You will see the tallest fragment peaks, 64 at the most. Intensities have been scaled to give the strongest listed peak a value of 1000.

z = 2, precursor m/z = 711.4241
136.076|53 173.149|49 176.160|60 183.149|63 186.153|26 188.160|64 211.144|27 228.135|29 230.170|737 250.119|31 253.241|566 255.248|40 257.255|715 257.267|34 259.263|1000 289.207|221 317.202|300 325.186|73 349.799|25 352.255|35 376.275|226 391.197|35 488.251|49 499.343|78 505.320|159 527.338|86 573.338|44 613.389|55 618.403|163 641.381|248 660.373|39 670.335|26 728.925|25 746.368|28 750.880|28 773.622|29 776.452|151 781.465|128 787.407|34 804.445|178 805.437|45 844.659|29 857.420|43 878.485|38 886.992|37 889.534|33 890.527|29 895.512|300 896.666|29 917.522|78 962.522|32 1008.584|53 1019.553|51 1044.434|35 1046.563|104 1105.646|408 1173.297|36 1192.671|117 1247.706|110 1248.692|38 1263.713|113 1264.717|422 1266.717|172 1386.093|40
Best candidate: (+229.16)-SPINYIEK(+229.16) (99%)
PTMs: a TMT 6/10/11-plex tag on the N-terminus and a TMT 6/10/11-plex tag on K8 | Calculated monoisotopic mass: 1420.8332 Da | Intensity explained: 47% | Cleavages seen: 7 of 7 | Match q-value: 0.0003 | Protein match: Peptidase S9 prolyl oligopeptidase catalytic domain-containing protein (MGAL_10B015436, A0A8B6CZV8) | Species: Mytilus galloprovincialis | Neutral mass: 1420.834 Da | Stretches of unproven order: none
Fragment ions:
136.076 imm. Y
230.170 whole tag
289.207 a(1)
317.202 b(1)
325.186 int(PIN)
376.275 y(1)
391.197 int(INY)
488.251 int(PINY)
499.343 a(3)
505.320 y(2)
527.338 b(3)
613.389 a(4)
618.403 y(3)
641.381 b(4)
776.452 a(5)
781.465 y(4)
804.445 b(5)
878.485 y(5)-NH3
889.534 a(6)
895.512 y(5)
917.522 b(6)
1008.584 y(6)
1046.563 b(7)
1105.646 y(7)

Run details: The analysed material came from Mytilus galloprovincialis. Recorded for this sample: run type: fraction series; material: gills; mixed conditions: control, solvent control (acetone) and TDCPP 10 µg/L at 7 and 28 days; extract: high pH reversed-phase peptide fraction; fraction: fraction 5. Proteolytic enzyme: trypsin. Data acquired on LTQ Orbitrap Elite.